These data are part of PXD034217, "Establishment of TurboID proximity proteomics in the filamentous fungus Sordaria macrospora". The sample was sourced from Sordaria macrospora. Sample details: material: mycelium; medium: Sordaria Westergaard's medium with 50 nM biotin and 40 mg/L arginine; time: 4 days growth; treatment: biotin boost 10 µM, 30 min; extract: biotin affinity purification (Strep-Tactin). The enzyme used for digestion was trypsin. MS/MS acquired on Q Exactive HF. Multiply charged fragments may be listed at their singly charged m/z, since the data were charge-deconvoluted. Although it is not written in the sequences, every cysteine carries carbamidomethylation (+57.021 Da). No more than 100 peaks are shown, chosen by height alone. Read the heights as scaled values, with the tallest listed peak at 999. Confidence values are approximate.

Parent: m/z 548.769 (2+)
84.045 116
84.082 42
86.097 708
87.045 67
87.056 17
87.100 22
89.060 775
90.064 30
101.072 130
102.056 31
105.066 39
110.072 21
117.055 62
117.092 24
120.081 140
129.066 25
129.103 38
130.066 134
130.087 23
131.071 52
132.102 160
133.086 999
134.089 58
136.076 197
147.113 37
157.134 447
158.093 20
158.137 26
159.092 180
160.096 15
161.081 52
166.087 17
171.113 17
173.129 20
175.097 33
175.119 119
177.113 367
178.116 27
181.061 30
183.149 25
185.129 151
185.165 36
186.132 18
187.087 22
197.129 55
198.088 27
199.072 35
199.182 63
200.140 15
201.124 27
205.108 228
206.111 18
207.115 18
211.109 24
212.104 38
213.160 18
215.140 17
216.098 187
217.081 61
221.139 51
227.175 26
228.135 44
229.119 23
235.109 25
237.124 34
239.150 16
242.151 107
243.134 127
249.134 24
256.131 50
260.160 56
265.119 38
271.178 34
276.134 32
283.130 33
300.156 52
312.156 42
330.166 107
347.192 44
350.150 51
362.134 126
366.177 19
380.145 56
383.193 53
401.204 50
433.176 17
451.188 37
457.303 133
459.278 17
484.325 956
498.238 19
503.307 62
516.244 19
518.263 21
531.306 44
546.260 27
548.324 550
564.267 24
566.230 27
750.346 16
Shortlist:
#1 ALDTYWSQL - 0.95
Modifications: none; Protein: Pyruvate carboxylase (SMACR_05967, A0A8S8ZUM7); Location: 805-813; Protein's organism: Sordaria macrospora; Neutral mass: 1095.523 Da; Specificity: one end was not made by the enzyme; Stretches of unproven order: A1-L2
Matched peaks: y1 (132.102); y2 (260.160); y3 (347.192); b2 (185.129); b3 (300.156); b4 (401.204); b5 (564.267); b6 (750.346); y2-H2O (242.151); y2-NH3 (243.134); y3-NH3 (330.166); y4-NH3 (516.244); b4-H2O (383.193); b5-H2O (546.260); a2 (157.134); internal-DTY-H2O (362.134); internal-DTY (380.145); imm. Q-NH3 (84.045); imm. L/I (86.097); imm. Q (101.072); imm. Y (136.076); imm. W (159.092); imm. L/I iso1 (87.100); a2 iso1 (158.137); imm. W iso1 (160.096); b2 iso1 (186.132)